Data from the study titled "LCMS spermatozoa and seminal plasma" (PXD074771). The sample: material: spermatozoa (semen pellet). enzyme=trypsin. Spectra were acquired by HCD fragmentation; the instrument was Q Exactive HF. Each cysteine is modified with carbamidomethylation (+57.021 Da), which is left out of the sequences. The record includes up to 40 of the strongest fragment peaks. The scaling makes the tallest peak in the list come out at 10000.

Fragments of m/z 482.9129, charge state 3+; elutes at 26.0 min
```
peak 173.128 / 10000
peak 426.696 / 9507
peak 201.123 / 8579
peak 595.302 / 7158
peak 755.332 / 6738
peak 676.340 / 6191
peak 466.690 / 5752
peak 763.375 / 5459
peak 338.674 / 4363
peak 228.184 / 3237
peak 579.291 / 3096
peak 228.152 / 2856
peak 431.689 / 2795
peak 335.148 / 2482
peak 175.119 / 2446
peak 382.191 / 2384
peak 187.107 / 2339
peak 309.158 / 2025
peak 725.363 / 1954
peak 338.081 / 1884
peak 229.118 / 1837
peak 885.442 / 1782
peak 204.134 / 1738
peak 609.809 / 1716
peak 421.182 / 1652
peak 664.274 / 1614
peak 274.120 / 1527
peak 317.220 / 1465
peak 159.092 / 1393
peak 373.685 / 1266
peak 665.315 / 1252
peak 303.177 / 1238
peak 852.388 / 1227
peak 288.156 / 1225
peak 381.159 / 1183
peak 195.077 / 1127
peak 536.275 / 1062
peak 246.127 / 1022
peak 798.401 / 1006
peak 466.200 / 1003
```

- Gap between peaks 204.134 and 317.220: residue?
  The gap amounts to 113.086; the matching residue is leucine or isoleucine (L/I) at residue mass 113.084.

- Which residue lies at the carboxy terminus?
  The residue is lysine (K).

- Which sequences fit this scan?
  1. VEFSVSHTQDLGK (0.99)

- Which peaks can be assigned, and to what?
  187.11 y_2-NH3
201.12 a_2
204.13 y_2
229.12 b_2
317.22 y_3
536.28 y_10^2+
609.81 y_11^2+
885.44 y_8

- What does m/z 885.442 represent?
  Peak m/z 885.442 -> y_8: the last 8 residues (SHTQDLGK), charge 1+.